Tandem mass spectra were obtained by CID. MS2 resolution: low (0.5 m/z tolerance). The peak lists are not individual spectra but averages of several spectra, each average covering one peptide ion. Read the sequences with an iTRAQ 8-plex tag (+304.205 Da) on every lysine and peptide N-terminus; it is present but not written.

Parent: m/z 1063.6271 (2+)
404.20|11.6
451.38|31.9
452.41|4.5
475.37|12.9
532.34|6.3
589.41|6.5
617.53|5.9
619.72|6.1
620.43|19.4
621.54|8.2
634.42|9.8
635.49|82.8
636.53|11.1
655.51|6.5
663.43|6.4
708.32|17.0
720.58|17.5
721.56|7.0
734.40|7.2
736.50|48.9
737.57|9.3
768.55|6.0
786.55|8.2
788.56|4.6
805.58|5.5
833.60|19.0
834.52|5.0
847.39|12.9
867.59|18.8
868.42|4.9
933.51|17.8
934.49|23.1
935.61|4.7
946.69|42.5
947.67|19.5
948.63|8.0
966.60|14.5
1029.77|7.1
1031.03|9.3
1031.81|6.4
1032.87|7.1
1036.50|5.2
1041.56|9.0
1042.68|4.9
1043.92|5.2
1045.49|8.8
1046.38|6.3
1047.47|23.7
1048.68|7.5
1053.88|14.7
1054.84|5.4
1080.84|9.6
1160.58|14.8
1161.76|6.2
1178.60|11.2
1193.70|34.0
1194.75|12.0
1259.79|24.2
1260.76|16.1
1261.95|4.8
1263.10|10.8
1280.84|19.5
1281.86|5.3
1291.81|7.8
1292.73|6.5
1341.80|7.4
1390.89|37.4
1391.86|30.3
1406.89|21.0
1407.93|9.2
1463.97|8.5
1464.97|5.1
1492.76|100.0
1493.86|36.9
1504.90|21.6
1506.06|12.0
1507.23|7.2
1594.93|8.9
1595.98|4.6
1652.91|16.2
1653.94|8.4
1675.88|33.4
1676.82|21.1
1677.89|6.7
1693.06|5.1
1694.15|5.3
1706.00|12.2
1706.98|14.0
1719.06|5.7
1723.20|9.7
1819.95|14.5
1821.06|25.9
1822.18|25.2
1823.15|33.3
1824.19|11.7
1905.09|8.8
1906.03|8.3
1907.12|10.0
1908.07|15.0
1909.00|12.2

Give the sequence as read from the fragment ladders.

The precursor ion at m/z 1063.6271 carries charge 2+, so its neutral mass is 2125.240 Da.

y series, read from the C-terminus, starting from water plus a proton (19.018):
y1 451.38: +432.36 = K(+304.21)
y3 663.43: +212.05 = a gap that fits D + P, or L/I + V (order open)
y4 720.58: +57.15 = G
y5 867.59: +147.01 = F
y6 966.60: +99.01 = V
y(n) 1390.89: +424.29 = a gap, left open
y(n) 1594.93: +204.04 = a gap that fits C + T, or F + G, or G + M(+15.99) (order open)
Between the last y ion and the whole peptide (MH+): 531.32 = a gap that fits A + R, or L/I + N, or Q + V, after taking off the terminal +304.21 (order open)

With a proton (1.007) as the starting point, the b ladder from the N-terminus reads:
b1 404.20: +403.19 = V with the terminal +304.21
b2 532.34: +128.14 = Q
b3 589.41: +57.07 = G
b4 736.50: +147.09 = F
b5 833.60: +97.10 = P
b6 934.49: +100.89 = T
b(n) 1259.79: +325.30 = a gap, left open
b(n) 1406.89: +147.10 = F
b(n) 1463.97: +57.08 = G
b(n) 1675.88: +211.91 = a gap that fits D + P, or L/I + V (order open)
From the last b ion to the whole peptide (MH+, less water): 432.36 = K(+304.21)

Given the precursor mass, the b ion at 934.49 and the y ion at 966.60 break bonds that are 226.16 apart: a gap that fits E + P, or L/I + L/I (order open)

What the steps support is VQGFPT<gap 226.16>VFG<gap 211.91>K; they leave the rest open.

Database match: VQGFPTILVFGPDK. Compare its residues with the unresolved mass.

- IL: calculated 226.168, observed 226.16
- PD: calculated 212.080, observed 211.91
Total: 2125.240 Da calculated, 2125.240 Da from the precursor.

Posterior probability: 0.99
Labelled peaks: 451.38 (y1+), 663.43 (y3+), 720.58 (y4+), 867.59 (y5+), 966.60 (y6+), 1390.89 (y10+), 1594.93 (y12+), 404.20 (b1+), 532.34 (b2+), 589.41 (b3+), 736.50 (b4+), 833.60 (b5+), 934.49 (b6+), 1259.79 (b9+), 1406.89 (b10+), 1463.97 (b11+), 1675.88 (b13+), 1706.00 (y13-NH3+), 1029.77 (b7-H2O+), 805.58 (a5+), 452.41 (y1+ M+1), 721.56 (y4+ M+1), 737.57 (b4+ M+1), 834.52 (b5+ M+1), 868.42 (y5+ M+1), 935.61 (b6+ M+1), 1260.76 (b9+ M+1), 1391.86 (y10+ M+1), 1407.93 (b10+ M+1), 1464.97 (b11+ M+1), 1595.98 (y12+ M+1), 1676.82 (b13+ M+1), 1706.98 (y13-NH3+ M+1)